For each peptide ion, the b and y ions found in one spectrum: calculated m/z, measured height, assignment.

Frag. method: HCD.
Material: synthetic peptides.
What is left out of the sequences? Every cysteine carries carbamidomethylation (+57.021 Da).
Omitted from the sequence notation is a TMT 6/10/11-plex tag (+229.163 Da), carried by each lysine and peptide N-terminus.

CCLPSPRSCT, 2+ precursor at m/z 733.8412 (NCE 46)
280.096: 7% [y(2)+]
390.201: 60% [b(1)+]
459.229: 25% [y(8)++]
523.229: 10% [y(4)+]
550.232: 100% [b(2)+]
620.282: 13% [y(5)+]
663.316: 65% [b(3)+]
707.314: 4% [y(6)+]
760.368: 10% [b(4)+]
804.367: 16% [y(7)+]
847.400: 22% [b(5)+]
917.451: 5% [y(8)+]

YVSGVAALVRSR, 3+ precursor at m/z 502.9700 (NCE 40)
175.119: 51% [y(1)+]
259.164: 4% [y(4)++]
262.151: 17% [y(2)+]
315.706: 6% [y(5)++]
351.224: 7% [y(6)++]
386.743: 11% [y(7)++]
393.234: 34% [b(1)+]
418.252: 6% [y(3)+]
436.277: 3% [y(8)++]
464.788: 4% [y(9)++]
492.302: 23% [b(2)+]
508.304: 13% [y(10)++]
517.320: 11% [y(4)+]
557.838: 20% [y(11)++]
579.334: 20% [b(3)+]
623.379: 3% [b(10)++]
630.405: 9% [y(5)+]
636.355: 100% [b(4)+]
666.896: 5% [b(11)++]
701.442: 10% [y(6)+]
735.424: 39% [b(5)+]
772.479: 13% [y(7)+]
806.461: 21% [b(6)+]
877.498: 12% [b(7)+]
928.569: 4% [y(9)+]
1015.601: 5% [y(10)+]

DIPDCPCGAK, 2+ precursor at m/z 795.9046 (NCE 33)
345.197: 93% [b(1)+]
376.276: 42% [y(1)+]
447.313: 6% [y(2)+]
458.281: 76% [b(2)+]
504.334: 13% [y(3)+]
567.268: 6% [y(8)++]
664.365: 5% [y(4)+]
670.361: 48% [b(4)+]
761.418: 46% [y(5)+]
830.392: 13% [b(5)+]
921.448: 50% [y(6)+]
1133.528: 100% [y(8)+]
1215.534: 5% [b(9)+]
1246.612: 14% [y(9)+]

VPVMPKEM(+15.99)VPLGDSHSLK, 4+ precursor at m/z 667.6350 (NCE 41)
329.239: 76% [b(1)+]
357.229: 10% [y(4)++]
376.276: 48% [y(1)+]
400.745: 5% [y(5)++]
426.291: 4% [b(2)+]
458.258: 2% [y(6)++]
486.769: 3% [y(7)++]
489.360: 47% [y(2)+]
525.360: 29% [b(3)+]
543.311: 2% [y(8)++]
555.859: 6% [b(6)++]
576.392: 100% [y(3)+]
591.838: 6% [y(9)++]
620.380: 14% [b(7)++]
656.400: 26% [b(4)+]
693.898: 6% [b(8)++]
713.451: 15% [y(4)+]
743.432: 4% [b(9)++]
800.483: 12% [y(5)+]
915.510: 4% [y(6)+]
972.531: 11% [y(7)+]
1085.615: 5% [y(8)+]
1182.668: 13% [y(9)+]

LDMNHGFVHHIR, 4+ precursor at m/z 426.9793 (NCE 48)
175.119: 65% [y(1)+]
213.135: 19% [y(3)++]
281.664: 9% [y(4)++]
288.203: 46% [y(2)+]
343.254: 23% [b(1)+]
420.715: 6% [b(5)++]
425.262: 36% [y(3)+]
449.226: 6% [b(6)++]
458.281: 100% [b(2)+]
562.321: 13% [y(4)+]
589.322: 14% [b(3)+]
661.389: 4% [y(5)+]
703.365: 28% [b(4)+]
865.479: 3% [y(7)+]

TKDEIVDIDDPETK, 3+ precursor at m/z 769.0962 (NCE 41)
331.218: 6% [b(1)+]
344.742: 3% [b(2)++]
352.213: 4% [y(4)++]
376.276: 33% [y(1)+]
402.255: 100% [b(3)++]
466.776: 98% [b(4)++]
477.323: 51% [y(2)+]
523.318: 28% [b(5)++]
572.853: 12% [b(6)++]
606.366: 20% [y(3)+]
630.366: 67% [b(7)++]
686.908: 2% [b(8)++]
688.476: 2% [b(2)+]
703.419: 90% [y(4)+]
744.422: 6% [b(9)++]
801.935: 6% [b(10)++]
803.503: 15% [b(3)+]
818.446: 7% [y(5)+]
932.545: 12% [b(4)+]
933.473: 5% [y(6)+]
1045.629: 5% [b(5)+]
1144.698: 2% [b(6)+]
1161.584: 2% [y(8)+]
1259.725: 7% [b(7)+]
1487.836: 1% [b(9)+]
1602.863: 1% [b(10)+]